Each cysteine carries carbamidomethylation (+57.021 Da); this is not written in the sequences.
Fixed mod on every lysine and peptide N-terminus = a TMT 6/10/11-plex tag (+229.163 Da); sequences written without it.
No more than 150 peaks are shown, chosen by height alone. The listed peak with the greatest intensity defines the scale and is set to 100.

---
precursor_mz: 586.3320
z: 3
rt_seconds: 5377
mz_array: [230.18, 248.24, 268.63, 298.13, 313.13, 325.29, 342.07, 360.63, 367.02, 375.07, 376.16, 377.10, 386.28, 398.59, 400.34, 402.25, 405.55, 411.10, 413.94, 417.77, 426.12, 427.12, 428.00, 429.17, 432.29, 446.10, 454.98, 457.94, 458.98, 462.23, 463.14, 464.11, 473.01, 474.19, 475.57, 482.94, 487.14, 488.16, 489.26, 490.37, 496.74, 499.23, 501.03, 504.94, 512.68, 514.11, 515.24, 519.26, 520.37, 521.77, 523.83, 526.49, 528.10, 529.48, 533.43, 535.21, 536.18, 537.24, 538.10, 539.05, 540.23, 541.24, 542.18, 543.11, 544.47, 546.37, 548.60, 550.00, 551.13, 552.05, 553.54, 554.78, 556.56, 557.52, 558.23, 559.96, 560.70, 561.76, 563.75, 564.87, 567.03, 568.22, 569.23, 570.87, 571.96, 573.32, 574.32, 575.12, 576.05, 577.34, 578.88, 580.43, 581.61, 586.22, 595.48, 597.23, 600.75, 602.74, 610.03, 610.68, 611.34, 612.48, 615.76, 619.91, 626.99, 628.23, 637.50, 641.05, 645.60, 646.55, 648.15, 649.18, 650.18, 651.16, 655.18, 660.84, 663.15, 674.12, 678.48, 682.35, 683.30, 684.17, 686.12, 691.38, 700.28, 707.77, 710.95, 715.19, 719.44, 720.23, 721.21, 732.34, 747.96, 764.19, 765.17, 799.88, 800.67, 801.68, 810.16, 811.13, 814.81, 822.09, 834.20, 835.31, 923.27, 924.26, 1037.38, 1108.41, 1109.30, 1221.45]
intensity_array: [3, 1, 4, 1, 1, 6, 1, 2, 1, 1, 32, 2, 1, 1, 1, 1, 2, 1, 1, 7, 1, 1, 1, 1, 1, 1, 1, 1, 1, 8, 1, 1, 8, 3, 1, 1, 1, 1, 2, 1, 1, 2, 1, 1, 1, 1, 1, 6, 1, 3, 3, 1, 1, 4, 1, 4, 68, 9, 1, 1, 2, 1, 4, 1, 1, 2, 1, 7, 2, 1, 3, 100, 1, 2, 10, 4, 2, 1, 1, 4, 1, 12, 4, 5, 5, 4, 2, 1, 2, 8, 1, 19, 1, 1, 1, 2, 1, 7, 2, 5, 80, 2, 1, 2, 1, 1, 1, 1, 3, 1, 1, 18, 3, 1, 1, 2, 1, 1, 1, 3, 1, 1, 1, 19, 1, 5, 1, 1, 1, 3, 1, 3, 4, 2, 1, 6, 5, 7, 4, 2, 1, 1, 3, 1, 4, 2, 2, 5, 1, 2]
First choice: ATGFGFLNALCK 99%
PTMs: only the fixed ones; Elemental formula: C75[13C]8H131N17[15N]2O20S; Calculated mass: 1755.9748 Da; Error: -0.3 ppm; Share of listed intensity explained: 61%; Cleavages seen: 5 of 11; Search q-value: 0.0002; Protein: Synaptic vesicle glycoprotein 2C (Sv2c, Q69ZS6); Position in protein: 668-679; Organism: Mus musculus; Measured neutral mass: 1755.974 Da; Order not fixed by the main ion series: A1-F6, N8-A9
Marked peaks:
m/z 376.16: y1
m/z 536.18: y2
m/z 649.18: y3
m/z 834.20: y5
m/z 810.16: b6
m/z 405.55: b6++
m/z 923.27: b7
m/z 462.23: b7++
m/z 1108.41: b9
m/z 554.78: b9++
m/z 611.34: b10++
m/z 691.38: b11++
m/z 568.22: y8-NH3++
m/z 580.43: prec-H2O+++
m/z 377.10: y1 iso1
m/z 537.24: y2 iso1
m/z 650.18: y3 iso1
m/z 811.13: b6 iso1
m/z 835.31: y5 iso1
m/z 924.26: b7 iso1
m/z 1109.30: b9 iso1

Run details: The analysed material came from Mus musculus. The protease used was trypsin. The data were collected using CID fragmentation. Fragment m/z values are accurate only to about 0.5.